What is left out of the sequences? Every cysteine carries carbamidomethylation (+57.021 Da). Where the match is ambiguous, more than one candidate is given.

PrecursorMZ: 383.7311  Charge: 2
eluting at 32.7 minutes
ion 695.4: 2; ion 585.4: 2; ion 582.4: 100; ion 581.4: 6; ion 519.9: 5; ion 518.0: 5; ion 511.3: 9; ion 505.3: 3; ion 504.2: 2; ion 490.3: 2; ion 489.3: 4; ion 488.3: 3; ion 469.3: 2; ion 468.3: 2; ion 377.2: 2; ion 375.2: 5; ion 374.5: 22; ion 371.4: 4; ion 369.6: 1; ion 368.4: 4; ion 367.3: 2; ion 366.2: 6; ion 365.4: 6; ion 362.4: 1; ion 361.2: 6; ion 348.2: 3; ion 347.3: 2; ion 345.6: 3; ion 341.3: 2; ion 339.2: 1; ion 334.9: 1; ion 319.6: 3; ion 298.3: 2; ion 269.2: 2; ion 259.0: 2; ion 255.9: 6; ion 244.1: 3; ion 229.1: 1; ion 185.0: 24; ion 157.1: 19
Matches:
1. ALAELNK(+8.01) [strong, 95%]
Modifications: a heavy SILAC label on K7; Molecular formula: C27[13C]6H59N7[15N]2O11; Precursor mass error: +0.1 ppm; Intensity explained: 63%; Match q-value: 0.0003; Order taken from the database: E4-K7
Fragment matches:
ion 695.4: 2 "?"; ion 585.4: 2 "?"; ion 582.4: 100 "y5"; ion 581.4: 6 "?"; ion 519.9: 5 "?"; ion 518.0: 5 "?"; ion 511.3: 9 "y4"; ion 505.3: 3 "?"; ion 504.2: 2 "?"; ion 490.3: 2 "?"; ion 489.3: 4 "?"; ion 488.3: 3 "?"; ion 469.3: 2 "?"; ion 468.3: 2 "?"; ion 377.2: 2 "?"; ion 375.2: 5 "?"; ion 374.5: 22 "precursor-H2O 2+"; ion 371.4: 4 "?"; ion 369.6: 1 "?"; ion 368.4: 4 "?"; ion 367.3: 2 "?"; ion 366.2: 6 "?"; ion 365.4: 6 "?"; ion 362.4: 1 "?"; ion 361.2: 6 "?"; ion 348.2: 3 "y6 2+"; ion 347.3: 2 "?"; ion 345.6: 3 "?"; ion 341.3: 2 "?"; ion 339.2: 1 "?"; ion 334.9: 1 "?"; ion 319.6: 3 "?"; ion 298.3: 2 "?"; ion 269.2: 2 "?"; ion 259.0: 2 "?"; ion 255.9: 6 "?"; ion 244.1: 3 "?"; ion 229.1: 1 "?"; ion 185.0: 24 "b2"; ion 157.1: 19 "a2"

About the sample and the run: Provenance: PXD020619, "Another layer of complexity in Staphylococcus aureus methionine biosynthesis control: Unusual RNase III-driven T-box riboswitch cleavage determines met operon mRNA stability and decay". The sample was taken from Staphylococcus aureus subsp. aureus str. Newman. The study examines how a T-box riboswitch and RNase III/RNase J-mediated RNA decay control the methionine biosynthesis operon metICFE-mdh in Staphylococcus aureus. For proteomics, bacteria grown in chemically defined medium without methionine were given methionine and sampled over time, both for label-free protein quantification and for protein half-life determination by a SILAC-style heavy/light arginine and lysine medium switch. Digestion: trypsin. Note that fragmentation was by CID. Fragment masses are of low resolution, good to about 0.5 m/z.